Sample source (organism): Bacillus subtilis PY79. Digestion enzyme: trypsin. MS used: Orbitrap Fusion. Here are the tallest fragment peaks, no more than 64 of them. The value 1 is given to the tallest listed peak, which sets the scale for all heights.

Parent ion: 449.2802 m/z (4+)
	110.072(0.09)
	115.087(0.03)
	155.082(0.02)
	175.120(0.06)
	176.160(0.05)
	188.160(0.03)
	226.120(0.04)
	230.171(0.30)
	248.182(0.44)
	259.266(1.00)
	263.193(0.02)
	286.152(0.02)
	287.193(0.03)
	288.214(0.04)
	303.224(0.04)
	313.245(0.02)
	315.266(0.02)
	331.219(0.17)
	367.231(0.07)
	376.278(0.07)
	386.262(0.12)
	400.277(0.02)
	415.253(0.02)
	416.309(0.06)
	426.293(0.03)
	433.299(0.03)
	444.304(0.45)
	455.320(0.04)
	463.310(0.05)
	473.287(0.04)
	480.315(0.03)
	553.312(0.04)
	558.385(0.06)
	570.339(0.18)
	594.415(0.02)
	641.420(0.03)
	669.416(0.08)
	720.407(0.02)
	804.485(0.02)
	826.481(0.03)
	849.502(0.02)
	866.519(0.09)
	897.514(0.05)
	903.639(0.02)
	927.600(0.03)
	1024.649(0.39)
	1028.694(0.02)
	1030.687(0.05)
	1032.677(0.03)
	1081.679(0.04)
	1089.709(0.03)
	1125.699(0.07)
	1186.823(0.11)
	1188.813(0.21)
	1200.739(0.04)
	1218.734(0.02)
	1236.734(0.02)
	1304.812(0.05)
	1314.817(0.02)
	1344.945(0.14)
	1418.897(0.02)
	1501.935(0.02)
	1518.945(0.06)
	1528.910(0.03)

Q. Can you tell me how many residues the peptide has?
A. Length: 12 residues.

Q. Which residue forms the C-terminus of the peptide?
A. That is arginine (R).

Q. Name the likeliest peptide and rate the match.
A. (+229.16)-TLPQTPK(+229.16)PGLQR - almost certain

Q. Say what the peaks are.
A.
* 175.120 = y1
* 473.287 = y4
* 570.339 = y5
* 927.600 = y6
* 1024.649 = y7
* 1125.699 = y8
* 331.219 = b1
* 444.304 = b2
* 669.416 = b4
* 286.152 = y2-17
* 553.312 = y5-17
* 1236.734 = y9-17
* 426.293 = b2-18
* 849.502 = b6-18
* 1304.812 = b8-17
* 303.224 = a1
* 416.309 = a2
* 641.420 = a4
* 230.171 = whole tag

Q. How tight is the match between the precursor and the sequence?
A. The deviation from the calculated m/z of 449.2805 is -0.7 ppm.

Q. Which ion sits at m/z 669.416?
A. Ion b4 is the peak at m/z 669.416: the first 4 residues (TLPQ), charge 1+.